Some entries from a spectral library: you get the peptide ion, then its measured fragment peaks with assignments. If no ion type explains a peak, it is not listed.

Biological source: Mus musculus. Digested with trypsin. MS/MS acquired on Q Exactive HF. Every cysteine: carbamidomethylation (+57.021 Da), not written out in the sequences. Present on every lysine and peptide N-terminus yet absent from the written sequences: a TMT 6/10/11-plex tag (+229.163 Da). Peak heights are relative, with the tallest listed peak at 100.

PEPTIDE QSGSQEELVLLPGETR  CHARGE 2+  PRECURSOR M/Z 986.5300
- 112.087:7 <immonium R-NH3>
- 155.082:8 <int. PG>
- 158.093:8 <y1-NH3+>
- 175.119:32 <y1+>
- 230.170:100 <cleaved tag>
- 276.167:43 <y2+>
- 284.124:12 <int. PGE>
- 330.234:26 <a1+>
- 358.229:40 <b1+>
- 385.172:6 <int. PGET>
- 417.267:9 <a2+>
- 445.261:14 <b2+>
- 502.283:9 <b3+>
- 542.258:25 <y5-NH3+>
- 559.284:53 <y5+>
- 561.321:7 <a4+>
- 589.315:12 <b4+>
- 672.370:17 <y6+>
- 717.375:18 <b5+>
- 785.453:14 <y7+>
- 818.422:6 <a6+>
- 846.417:20 <b6+>
- 884.522:10 <y8+>
- 947.464:9 <a7+>
- 975.460:53 <b7+>
- 978.022:7 <precursor-NH3++>
- 997.606:14 <y9+>
- 1060.549:8 <a8+>
- 1088.544:38 <b8+>
- 1126.649:11 <y10+>
- 1187.613:30 <b9+>
- 1300.697:14 <b10+>
- 1527.808:7 <y14+>
- 1614.837:13 <y15+>
Confidence in the match: near certain, 99%

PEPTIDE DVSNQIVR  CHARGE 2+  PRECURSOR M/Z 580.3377
- 101.071:14 <immonium Q>
- 112.087:4 <immonium R-NH3>
- 158.093:12 <y1-NH3+>
- 175.119:65 <y1+>
- 184.071:4 <int. SN-H2O>
- 187.108:3 <int. VS>
- 202.083:9 <int. SN>
- 230.170:100 <cleaved tag>
- 243.109:9 <int. NQ>
- 257.161:9 <y2-NH3+>
- 274.188:5 <y2+>
- 330.141:6 <int. SNQ>
- 345.197:32 <b1+>
- 416.271:11 <a2+>
- 443.225:4 <int. SNQI>
- 444.266:33 <b2+>
- 513.288:12 <b3-H2O+>
- 531.299:26 <b3+>
- 617.345:3 <a4+>
- 627.327:3 <b4-H2O+>
- 645.340:38 <b4+>
- 716.404:10 <y6+>
- 745.402:23 <a5+>
- 773.399:62 <b5+>
- 815.476:57 <y7+>
- 886.482:4 <b6+>
- 985.545:3 <b7+>
Confidence in the match: near certain, 99%

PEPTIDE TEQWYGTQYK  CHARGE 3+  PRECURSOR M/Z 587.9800
- 101.071:13 <immonium Q>
- 102.056:10 <immonium E>
- 136.076:98 <immonium Y>
- 141.066:9 <int. GT-H2O>
- 159.077:6 <int. GT>
- 159.092:71 <immonium W>
- 230.170:100 <cleaved tag>
- 331.219:12 <b1+>
- 376.276:80 <y1+>
- 432.266:9 <a2+>
- 460.261:51 <b2+>
- 539.340:55 <y2+>
- 560.325:26 <a3+>
- 650.372:15 <y3-NH3+>
- 667.398:11 <y3+>
- 746.404:29 <a4+>
- 774.399:34 <b4+>
- 807.458:6 <y5-H2O+>
- 825.468:13 <y5+>
- 994.482:5 <b6+>
Confidence in the match: near certain, 99%

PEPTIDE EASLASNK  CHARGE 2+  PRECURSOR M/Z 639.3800
- 102.056:6 <immonium E>
- 230.171:100 <cleaved tag>
- 331.218:7 <a1+>
- 359.213:13 <b1+>
- 376.277:34 <y1+>
- 430.251:2 <b2+>
- 489.289:2 <a3+>
- 490.321:2 <y2+>
- 517.284:11 <b3+>
- 577.350:6 <y3+>
- 602.375:3 <a4+>
- 612.359:2 <b4-H2O+>
- 630.372:6 <b4+>
- 648.390:3 <y4+>
- 701.404:5 <b5+>
- 848.513:2 <y6+>
Confidence in the match: near certain, 99%

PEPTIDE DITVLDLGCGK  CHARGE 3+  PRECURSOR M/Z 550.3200
- 133.043:15 <immonium C(cam)>
- 143.118:4 <int. LG-CO>
- 171.113:4 <int. LG>
- 183.113:4 <int. TV-H2O>
- 190.065:4 <int. GC-CO>
- 201.124:19 <int. TV>
- 218.060:4 <int. GC>
- 229.119:16 <int. LD>
- 230.170:56 <cleaved tag>
- 297.168:6 <y3++>
- 328.187:3 <int. VLD>
- 345.197:40 <b1+>
- 376.276:42 <y1+>
- 430.287:13 <a2+>
- 433.298:100 <y2+>
- 458.282:32 <b2+>
- 531.334:7 <a3+>
- 541.319:37 <b3-H2O+>
- 559.329:86 <b3+>
- 593.328:36 <y3+>
- 630.404:15 <a4+>
- 640.387:16 <b4-H2O+>
- 650.350:65 <y4+>
- 658.398:71 <b4+>
- 763.436:5 <y5+>
- 771.482:13 <b5+>
- 878.459:4 <y6+>
- 886.509:79 <b6+>
Confidence in the match: near certain, 99%

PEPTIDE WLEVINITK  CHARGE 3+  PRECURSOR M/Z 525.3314
- 102.056:4 <immonium E>
- 200.140:10 <int. IN-CO>
- 228.135:5 <int. IN>
- 230.171:33 <cleaved tag>
- 376.276:32 <y1+>
- 388.255:6 <a1+>
- 416.250:25 <b1+>
- 459.314:2 <y2-H2O+>
- 477.324:61 <y2+>
- 501.340:4 <a2+>
- 529.334:27 <b2+>
- 590.409:12 <y3+>
- 630.383:13 <a3+>
- 658.377:100 <b3+>
- 687.425:5 <y4-NH3+>
- 704.452:12 <y4+>
- 729.451:8 <a4+>
- 739.435:1 <b4-H2O+>
- 757.446:38 <b4+>
- 800.510:1 <y5-NH3+>
- 842.537:1 <a5+>
- 870.531:7 <b5+>
- 984.573:4 <b6+>
Confidence in the match: near certain, 99%